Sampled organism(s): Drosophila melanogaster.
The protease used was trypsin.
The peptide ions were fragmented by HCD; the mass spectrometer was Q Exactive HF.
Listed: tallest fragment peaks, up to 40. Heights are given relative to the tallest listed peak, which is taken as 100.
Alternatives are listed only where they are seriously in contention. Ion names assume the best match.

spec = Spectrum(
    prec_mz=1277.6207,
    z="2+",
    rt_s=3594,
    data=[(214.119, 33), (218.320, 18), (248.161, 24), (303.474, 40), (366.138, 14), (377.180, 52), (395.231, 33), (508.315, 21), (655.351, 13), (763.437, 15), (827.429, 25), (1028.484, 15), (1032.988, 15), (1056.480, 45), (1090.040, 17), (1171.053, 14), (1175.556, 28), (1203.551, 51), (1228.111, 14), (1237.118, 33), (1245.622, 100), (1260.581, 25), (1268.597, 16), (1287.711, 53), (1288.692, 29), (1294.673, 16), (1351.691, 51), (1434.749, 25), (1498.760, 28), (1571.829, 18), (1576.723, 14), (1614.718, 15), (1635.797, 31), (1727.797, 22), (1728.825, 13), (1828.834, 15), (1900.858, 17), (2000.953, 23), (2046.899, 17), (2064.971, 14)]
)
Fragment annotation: 248.161 y2 | 395.231 y3 | 508.315 y4 | 655.351 y5 | 827.429 y7 | 1294.673 y11 | 1351.691 y12 | 1498.760 y13 | 1635.797 y14 | 2064.971 y18 | 1032.988 y18 2+ | 1171.053 y20 2+ | 214.119 b2 | 377.180 b3 | 1056.480 b9 | 1203.551 b10 | 1260.581 b11 | 1614.718 b14 | 1727.797 b15 | 1828.834 b16 | 2046.899 b18 | 763.437 y7-CH4SO | 1571.829 y14-CH4SO | 1028.484 a9 | 1175.556 a10 | 1245.622 prec-CH4SO 2+ | 1268.597 prec-H2O 2+
Proposed peptide: VNYLGEDQHFGPEQLTAM(+15.99)LFTK
Assignment confidence: very high, 99%
Formula: C115H172N28O36S; Error: +2.3 ppm; Matched intensity: 71%; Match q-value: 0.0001; From protein: Hsc70Cb, isoform G (Hsp110, M9MSL3); Stretches of unproven order: V1-N2, G5-Q8, P12-Q14, T21-K22